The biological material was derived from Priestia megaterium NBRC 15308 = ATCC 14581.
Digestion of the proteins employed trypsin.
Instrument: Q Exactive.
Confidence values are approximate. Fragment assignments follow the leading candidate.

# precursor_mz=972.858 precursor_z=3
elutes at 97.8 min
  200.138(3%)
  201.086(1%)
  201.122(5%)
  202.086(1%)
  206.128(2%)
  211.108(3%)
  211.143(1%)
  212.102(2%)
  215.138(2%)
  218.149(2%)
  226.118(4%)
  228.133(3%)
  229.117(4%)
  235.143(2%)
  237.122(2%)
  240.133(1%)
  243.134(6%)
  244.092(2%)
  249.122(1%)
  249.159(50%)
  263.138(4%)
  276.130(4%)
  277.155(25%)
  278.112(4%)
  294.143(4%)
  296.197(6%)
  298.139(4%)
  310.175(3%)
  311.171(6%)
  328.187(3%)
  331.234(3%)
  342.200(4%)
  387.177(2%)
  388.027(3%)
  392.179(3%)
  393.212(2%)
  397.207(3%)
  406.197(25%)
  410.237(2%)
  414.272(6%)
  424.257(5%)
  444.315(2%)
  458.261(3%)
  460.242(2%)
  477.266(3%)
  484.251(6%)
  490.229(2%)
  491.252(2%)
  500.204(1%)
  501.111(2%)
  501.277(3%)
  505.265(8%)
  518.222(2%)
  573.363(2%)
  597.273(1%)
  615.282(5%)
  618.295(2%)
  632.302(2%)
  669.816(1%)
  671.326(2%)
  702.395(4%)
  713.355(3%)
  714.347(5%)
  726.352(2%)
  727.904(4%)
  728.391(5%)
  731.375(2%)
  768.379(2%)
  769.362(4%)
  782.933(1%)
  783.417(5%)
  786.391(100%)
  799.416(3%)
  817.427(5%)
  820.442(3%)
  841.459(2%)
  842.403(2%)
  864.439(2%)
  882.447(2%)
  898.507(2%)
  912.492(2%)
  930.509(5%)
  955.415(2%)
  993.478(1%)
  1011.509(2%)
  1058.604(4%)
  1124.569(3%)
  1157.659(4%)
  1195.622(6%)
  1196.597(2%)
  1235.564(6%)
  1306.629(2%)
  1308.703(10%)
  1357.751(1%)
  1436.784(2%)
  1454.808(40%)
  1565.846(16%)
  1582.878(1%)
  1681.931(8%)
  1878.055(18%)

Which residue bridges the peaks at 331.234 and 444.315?
Gap: 113.081 | Match: leucine or isoleucine (L/I) | Residue mass: 113.084

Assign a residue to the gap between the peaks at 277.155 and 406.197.
The gap comes to 129.042. The residue that fits is glutamate (E), residue mass 129.043.

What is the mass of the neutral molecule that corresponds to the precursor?
2915.552 Da, found by subtracting 1.00728 from the m/z and multiplying the difference by 3.

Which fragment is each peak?
- 200.138: int VQ-CO
- 201.086: int AE
- 201.122: int EV-CO
- 211.108: int EV-H2O
- 212.102: int NP
- 215.138: int IE-CO
- 226.118: int QP
- 228.133: int VQ
- 229.117: int EV
- 243.134: int IE
- 249.159: a2+
- 277.155: b2+
- 278.112: int YN
- 296.197: int PVV
- 298.139: int PAE
- 310.175: int EVV-H2O
- 311.171: int NPV
- 328.187: int EVV
- 331.234: y3+
- 342.200: int IEV
- 397.207: int PAEV
- 406.197: b3+
- 410.237: int NPVV
- 424.257: int PVVQ
- 444.315: y4+
- 477.266: a4+
- 505.265: b4+
- 573.363: y5+
- 702.395: y6+
- 727.904: y13++
- 782.933: y14-H2O++
- 783.417: y14-NH3++
- 799.416: y7-H2O+
- 817.427: y7+
- 841.459: y15++
- 912.492: y8-H2O+
- 930.509: y8+
- 1058.604: y9+
- 1157.659: y10+
- 1357.751: y12+
- 1436.784: y13-H2O+
- 1454.808: y13+
- 1565.846: y14-NH3+
- 1582.878: y14+
- 1681.931: y15+
- 1878.055: y17+

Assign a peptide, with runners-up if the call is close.
YIEVVGTYNPVVQPAEVKIDEELALK, probability 0.95

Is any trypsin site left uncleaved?
Count: 1. Location: after K18.

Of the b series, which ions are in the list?
b2, b3 and b4.

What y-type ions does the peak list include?
y3, y4, y5, y6, y7, y8, y9, y10, y12, y13, y14, y15 and y17.

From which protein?
Small ribosomal subunit protein bS16 (rpsP, A0A0B6AVJ6), residues 33 to 58.